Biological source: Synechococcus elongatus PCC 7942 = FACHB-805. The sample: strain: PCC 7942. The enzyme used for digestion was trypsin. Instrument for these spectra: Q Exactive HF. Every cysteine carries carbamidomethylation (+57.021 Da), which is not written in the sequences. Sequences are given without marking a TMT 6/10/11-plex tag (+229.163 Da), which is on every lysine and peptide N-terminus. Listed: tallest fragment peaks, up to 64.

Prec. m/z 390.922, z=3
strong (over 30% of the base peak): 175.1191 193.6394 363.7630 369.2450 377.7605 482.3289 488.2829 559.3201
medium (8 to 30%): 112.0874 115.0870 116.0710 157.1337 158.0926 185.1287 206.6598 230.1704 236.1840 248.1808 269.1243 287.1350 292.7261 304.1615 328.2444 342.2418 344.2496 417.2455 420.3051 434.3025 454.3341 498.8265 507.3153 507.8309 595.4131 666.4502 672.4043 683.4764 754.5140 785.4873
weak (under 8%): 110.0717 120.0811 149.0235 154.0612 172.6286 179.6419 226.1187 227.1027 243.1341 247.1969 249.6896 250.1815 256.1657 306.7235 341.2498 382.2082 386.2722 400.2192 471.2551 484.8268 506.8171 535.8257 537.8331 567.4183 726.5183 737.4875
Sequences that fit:
1. RLLAALER, 0.99
Modifications: only the fixed ones | Elemental formula: C49[13C]4H96N15[15N]O13 | Share of listed intensity explained: 68% | Bond coverage: 7 of 7
Fragment assignments: imm. R-NH3 (112.09), LA-CO internal (157.13), y_1-NH3 (158.09), y_1 (175.12), LA internal (185.13), b_1^2 (193.64), whole tag (230.17), LE internal (243.13), b_2^2 (250.18), LAA internal (256.17), y_2-NH3 (287.14), y_2 (304.16), b_3^2 (306.72), b_4^2 (342.24), b_5-NH3^2 (369.25), b_5^2 (377.76), b_1 (386.27), y_3-NH3 (400.22), y_3 (417.25), b_6^2 (434.30), y_4-NH3 (471.26), b_2-NH3 (482.33), y_4 (488.28), b_7^2 (498.83), y_5 (559.32), b_3-NH3 (595.41), b_4-NH3 (666.45), y_6 (672.40), b_4 (683.48), a_5 (726.52), b_5-NH3 (737.49), b_5 (754.51), y_7 (785.49)